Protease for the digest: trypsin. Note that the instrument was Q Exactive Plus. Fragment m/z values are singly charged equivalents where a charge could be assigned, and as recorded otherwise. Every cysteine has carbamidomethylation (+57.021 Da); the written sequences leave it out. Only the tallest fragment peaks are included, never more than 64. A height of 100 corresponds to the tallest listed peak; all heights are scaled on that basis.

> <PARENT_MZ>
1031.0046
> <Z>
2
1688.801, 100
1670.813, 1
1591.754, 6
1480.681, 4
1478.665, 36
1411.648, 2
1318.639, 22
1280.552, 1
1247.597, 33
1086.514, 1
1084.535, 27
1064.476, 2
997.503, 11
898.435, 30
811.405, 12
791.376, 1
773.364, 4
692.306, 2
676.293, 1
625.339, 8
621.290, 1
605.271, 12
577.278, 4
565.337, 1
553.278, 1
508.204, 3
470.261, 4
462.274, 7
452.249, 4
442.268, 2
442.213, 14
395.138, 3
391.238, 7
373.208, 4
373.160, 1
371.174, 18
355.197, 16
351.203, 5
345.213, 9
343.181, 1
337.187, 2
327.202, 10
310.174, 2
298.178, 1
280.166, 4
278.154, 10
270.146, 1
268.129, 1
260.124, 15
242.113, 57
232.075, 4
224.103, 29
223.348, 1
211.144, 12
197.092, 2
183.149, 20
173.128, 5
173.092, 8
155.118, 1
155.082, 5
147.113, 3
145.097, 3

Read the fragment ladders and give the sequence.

The uncharged mass of the precursor at m/z 1031.0046 (2+) is 2059.995 Da.

y ladder, starting at 19.018 for water plus a proton, read from the C-terminus:
y1 147.113: +128.095 = K
y2 278.154: +131.041 = M
y3 391.238: +113.084 = L/I
y4 462.274: +71.036 = A
y5 625.339: +163.065 = Y
y 811.405: +186.066 = a gap that could be W, or A + D, or E + G
y 898.435: +87.030 = S
y 997.503: +99.068 = V
y 1084.535: +87.032 = S
y 1247.597: +163.062 = Y
y 1318.639: +71.042 = A
y 1478.665: +160.026 = C(+57.02)
y 1591.754: +113.089 = L/I
y 1688.801: +97.047 = P
Gap from the last y ion to MH+: 372.20 = residues not identified by this step

The b series is read from the N-terminus and starts from a proton (1.007):
b2 173.092: +172.085 = a gap that could be A + T
b3 260.124: +87.032 = S
b4 373.208: +113.084 = L/I
b5 470.261: +97.053 = P

Result: [gap 172.085]SLPLCAYSVS[gap 186.066]YALMK, incomplete where a mass is shown. L stands for leucine or isoleucine, which have the same mass.

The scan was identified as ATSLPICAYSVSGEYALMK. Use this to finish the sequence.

The gap of 172.085 is AT, calculated 172.085.
The gap of 186.066 is GE, calculated 186.064.
Calculated mass 2059.996 Da; observed 2059.995 Da.

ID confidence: confident
Peak labels:
145.097 a2
147.113 y1
155.082 b2-H2O
173.092 b2
183.149 internal LP-CO
211.144 internal LP
232.075 internal CA
242.113 b3-H2O
260.124 b3
278.154 y2
280.166 internal SLP-H2O
298.178 internal SLP
345.213 a4
355.197 b4-H2O
371.174 internal PIC
373.208 b4
391.238 y3
395.138 internal CAY
442.213 internal PICA
442.268 a5
452.249 b5-H2O
462.274 y4
470.261 b5
565.337 b6-H2O
605.271 internal PICAY
625.339 y5
692.306 internal PICAYS
811.405 y7
898.435 y8
997.503 y9
1084.535 y10
1247.597 y11
1318.639 y12
1478.665 y13
1591.754 y14
1688.801 y15